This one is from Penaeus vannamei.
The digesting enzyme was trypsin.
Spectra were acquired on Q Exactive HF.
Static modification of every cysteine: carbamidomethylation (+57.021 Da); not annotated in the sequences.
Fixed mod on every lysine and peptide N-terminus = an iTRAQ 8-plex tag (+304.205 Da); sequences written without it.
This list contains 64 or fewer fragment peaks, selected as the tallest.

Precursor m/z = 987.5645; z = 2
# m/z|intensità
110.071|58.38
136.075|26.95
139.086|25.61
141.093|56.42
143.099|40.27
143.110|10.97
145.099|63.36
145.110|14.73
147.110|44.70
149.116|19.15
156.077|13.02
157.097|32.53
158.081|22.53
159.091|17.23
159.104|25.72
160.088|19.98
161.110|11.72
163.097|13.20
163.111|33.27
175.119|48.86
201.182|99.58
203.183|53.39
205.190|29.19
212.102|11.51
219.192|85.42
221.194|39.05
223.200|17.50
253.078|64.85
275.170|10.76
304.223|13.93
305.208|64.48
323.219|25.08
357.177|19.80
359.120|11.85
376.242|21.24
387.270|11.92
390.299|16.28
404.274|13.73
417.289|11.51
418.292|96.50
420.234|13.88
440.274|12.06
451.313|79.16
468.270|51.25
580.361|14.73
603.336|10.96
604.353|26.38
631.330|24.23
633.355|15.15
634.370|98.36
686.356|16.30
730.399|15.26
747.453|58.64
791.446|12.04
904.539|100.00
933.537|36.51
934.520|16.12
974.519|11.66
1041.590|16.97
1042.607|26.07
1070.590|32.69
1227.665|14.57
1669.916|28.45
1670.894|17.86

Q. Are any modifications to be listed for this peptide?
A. No modifications to list.

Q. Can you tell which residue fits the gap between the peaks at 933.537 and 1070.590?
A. The distance between the peaks is 137.053, which fits the residue mass of histidine (H), 137.059.

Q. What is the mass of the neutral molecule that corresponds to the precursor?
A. By the relation M = (m/z − 1.00728) × 2, M is 1973.114 Da.

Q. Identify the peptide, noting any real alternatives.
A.
  ITDIWHPNIEK | 99%

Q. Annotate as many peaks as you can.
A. 110.071 is Imm-H | 159.091 is Imm-W | 357.177 is internal NIE | 390.299 is a1 | 418.292 is b1 | 451.313 is y1 | 580.361 is y2 | 634.370 is b3 | 747.453 is b4 | 904.539 is y5 | 933.537 is b5 | 1041.590 is y6 | 1070.590 is b6 | 1227.665 is y7

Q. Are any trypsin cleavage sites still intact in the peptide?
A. No site was missed.

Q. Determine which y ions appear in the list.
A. y1, y2, y5, y6 and y7.

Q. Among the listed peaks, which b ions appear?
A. b1, b3, b4, b5 and b6.